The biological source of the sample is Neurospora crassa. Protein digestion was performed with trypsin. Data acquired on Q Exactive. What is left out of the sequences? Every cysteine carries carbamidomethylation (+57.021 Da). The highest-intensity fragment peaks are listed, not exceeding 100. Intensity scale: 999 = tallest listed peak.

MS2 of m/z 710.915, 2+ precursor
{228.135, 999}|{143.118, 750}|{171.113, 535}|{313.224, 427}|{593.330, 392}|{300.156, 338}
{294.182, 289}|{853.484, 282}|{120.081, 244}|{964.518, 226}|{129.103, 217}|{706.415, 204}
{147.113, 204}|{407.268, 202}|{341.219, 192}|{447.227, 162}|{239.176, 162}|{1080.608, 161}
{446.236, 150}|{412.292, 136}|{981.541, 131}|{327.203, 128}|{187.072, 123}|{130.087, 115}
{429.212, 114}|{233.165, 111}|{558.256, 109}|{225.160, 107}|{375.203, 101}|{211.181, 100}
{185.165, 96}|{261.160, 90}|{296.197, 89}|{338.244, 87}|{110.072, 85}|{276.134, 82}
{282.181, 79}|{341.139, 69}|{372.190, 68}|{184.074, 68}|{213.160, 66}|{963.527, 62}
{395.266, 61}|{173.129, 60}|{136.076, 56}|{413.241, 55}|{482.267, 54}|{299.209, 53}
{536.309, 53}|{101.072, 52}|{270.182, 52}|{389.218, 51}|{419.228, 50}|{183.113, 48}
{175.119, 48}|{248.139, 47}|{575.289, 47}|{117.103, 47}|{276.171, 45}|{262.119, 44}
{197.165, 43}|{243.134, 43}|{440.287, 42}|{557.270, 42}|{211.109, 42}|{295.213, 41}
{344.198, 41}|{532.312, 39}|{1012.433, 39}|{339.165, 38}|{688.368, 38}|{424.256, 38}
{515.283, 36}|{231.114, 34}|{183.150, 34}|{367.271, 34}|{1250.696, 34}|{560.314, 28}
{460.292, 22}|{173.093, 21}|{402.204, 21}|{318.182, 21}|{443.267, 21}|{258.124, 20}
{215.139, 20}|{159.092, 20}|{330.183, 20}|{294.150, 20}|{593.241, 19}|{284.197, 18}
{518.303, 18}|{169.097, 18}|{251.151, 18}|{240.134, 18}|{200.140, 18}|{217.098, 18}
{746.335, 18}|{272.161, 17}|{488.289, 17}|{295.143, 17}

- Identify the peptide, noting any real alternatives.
  - GLGLVQFIGELFK (confidence 0.99)

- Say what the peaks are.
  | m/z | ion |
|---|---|
| 101.072 | immonium Q |
| 120.081 | immonium F |
| 129.103 | y1-H2O |
| 130.087 | y1-NH3 |
| 143.118 | a2 |
| 147.113 | y1 |
| 171.113 | b2 |
| 185.165 | internal-LV-CO |
| 187.072 | internal-GE |
| 200.140 | a3 |
| 213.160 | internal-LV |
| 215.139 | internal-EL-CO |
| 228.135 | b3 |
| 233.165 | internal-FI-CO |
| 243.134 | internal-EL |
| 248.139 | internal-QF-CO |
| 261.160 | internal-FI |
| 270.182 | internal-GLV |
| 276.134 | internal-QF |
| 276.171 | y2-H2O |
| 284.197 | internal-LGL |
| 294.182 | y2 |
| 300.156 | internal-IGE |
| 313.224 | a4 |
| 318.182 | internal-FIG |
| 341.219 | b4 |
| 375.203 | internal-VQF |
| 389.218 | internal-QFI |
| 407.268 | y3 |
| 412.292 | a5 |
| 413.241 | internal-IGEL |
| 440.287 | b5 |
| 447.227 | internal-FIGE |
| 482.267 | y8-H2O^2+ |
| 488.289 | internal-LVQF |
| 518.303 | y4-H2O |
| 536.309 | y4 |
| 593.330 | y5 |
| 706.415 | y6 |
| 853.484 | y7 |
| 963.527 | y8-H2O |
| 964.518 | y8-NH3 |
| 981.541 | y8 |
| 1080.608 | y9 |

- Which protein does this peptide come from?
  MIF4G domain-containing protein (NCU07868, U9WGE0), residues 1276 to 1288.

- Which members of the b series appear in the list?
  b2, b3, b4 and b5.